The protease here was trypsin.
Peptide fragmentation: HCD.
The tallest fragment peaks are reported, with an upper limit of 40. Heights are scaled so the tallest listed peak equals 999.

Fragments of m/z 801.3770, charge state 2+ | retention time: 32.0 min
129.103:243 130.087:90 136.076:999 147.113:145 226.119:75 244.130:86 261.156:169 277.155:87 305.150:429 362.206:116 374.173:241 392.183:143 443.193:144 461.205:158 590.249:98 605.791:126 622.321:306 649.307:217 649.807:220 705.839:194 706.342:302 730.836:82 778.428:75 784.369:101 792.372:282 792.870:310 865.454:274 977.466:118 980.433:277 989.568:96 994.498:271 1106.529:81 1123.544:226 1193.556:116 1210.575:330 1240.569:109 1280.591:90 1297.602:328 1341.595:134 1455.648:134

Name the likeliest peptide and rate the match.
- LYN[Deamidated]SEESRPYTNK (prob. 99%)

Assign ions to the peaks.
y1-H2O 129.103; y1-NH3 130.087; immonium Y 136.076; y1 147.113; y2-NH3 244.130; y2 261.156; b2 277.155; y3 362.206; b3-H2O 374.173; b3 392.183; b4-H2O 461.205; b5-H2O 590.249; y10²⁺ 605.791; y5 622.321; y6 778.428; prec-H2O²⁺ 792.372; prec-NH3²⁺ 792.870; y7 865.454; y8-NH3 977.466; b8 980.433; y8 994.498; y9 1123.544; y10-NH3 1193.556; y10 1210.575; b11 1341.595; b12 1455.648

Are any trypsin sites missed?
No, none.

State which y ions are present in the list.
y1, y2, y3, y5, y6, y7, y8, y9 and y10.

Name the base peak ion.
m/z 136.076 is identified as immonium Y, representing the immonium ion of tyrosine.